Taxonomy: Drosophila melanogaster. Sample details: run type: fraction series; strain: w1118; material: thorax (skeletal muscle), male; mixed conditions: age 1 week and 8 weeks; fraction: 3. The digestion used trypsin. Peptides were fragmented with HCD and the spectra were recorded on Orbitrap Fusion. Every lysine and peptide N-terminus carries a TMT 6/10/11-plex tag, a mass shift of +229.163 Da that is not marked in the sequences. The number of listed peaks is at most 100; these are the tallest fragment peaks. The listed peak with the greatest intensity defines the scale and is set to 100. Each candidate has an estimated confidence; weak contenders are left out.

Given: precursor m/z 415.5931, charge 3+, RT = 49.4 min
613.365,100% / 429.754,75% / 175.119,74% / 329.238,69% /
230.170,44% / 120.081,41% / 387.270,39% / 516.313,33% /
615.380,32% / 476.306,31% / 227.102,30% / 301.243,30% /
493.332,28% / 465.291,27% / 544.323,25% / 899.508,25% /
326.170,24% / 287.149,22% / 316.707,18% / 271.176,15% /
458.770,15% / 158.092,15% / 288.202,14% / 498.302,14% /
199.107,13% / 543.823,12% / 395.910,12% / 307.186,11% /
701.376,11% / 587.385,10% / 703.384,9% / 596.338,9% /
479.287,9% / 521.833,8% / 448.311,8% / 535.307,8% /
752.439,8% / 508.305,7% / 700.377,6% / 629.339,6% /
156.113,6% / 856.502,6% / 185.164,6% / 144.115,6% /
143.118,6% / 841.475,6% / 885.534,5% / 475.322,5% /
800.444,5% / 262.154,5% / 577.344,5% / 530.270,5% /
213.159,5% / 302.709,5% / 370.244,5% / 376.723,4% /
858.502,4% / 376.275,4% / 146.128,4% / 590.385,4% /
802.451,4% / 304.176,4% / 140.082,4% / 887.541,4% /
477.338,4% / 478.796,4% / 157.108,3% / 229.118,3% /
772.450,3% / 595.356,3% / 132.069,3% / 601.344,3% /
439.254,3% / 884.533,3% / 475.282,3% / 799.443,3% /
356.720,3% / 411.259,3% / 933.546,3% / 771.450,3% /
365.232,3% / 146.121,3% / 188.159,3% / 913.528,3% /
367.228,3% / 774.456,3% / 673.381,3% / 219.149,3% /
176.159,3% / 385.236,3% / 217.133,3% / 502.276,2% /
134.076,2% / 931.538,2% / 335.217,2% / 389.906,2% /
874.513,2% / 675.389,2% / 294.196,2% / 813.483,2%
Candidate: VFRPEVIR, probability 0.99
Modifications: only the fixed ones; Theoretical neutral mass: 1243.7604 Da; Mass error: -2.3 ppm; Share of listed intensity explained: 71%; Cleavages seen: 7 of 7; Measured neutral mass: 1243.757 Da; Order not fixed by the main ion series: none
Peak annotations:
- 120.081: imm. F
- 157.108: y1-H2O
- 158.092: y1-NH3
- 175.119: y1
- 185.164: int VI-CO
- 199.107: int PE-CO
- 213.159: int VI
- 227.102: int PE
- 229.118: int EV
- 230.170: cleaved tag
- 271.176: y2-NH3
- 288.202: y2
- 301.243: a1
- 304.176: int FR
- 307.186: y5(2+)
- 316.707: b3(2+)
- 326.170: int PEV
- 329.238: b1
- 356.720: b4-NH3(2+)
- 365.232: b4(2+)
- 370.244: y3-NH3
- 376.723: y6-NH3(2+)
- 385.236: y6(2+)
- 387.270: y3
- 429.754: b5(2+)
- 439.254: int PEVI
- 448.311: a2
- 458.770: y7(2+)
- 476.306: b2
- 479.287: b6(2+)
- 498.302: y4-H2O
- 516.313: y4
- 530.270: int FRPE
- 595.356: y5-H2O
- 596.338: y5-NH3
- 613.365: y5
- 615.380: b3-NH3
- 752.439: y6-NH3
- 841.475: b5-NH3
- 858.502: b5
- 899.508: y7-NH3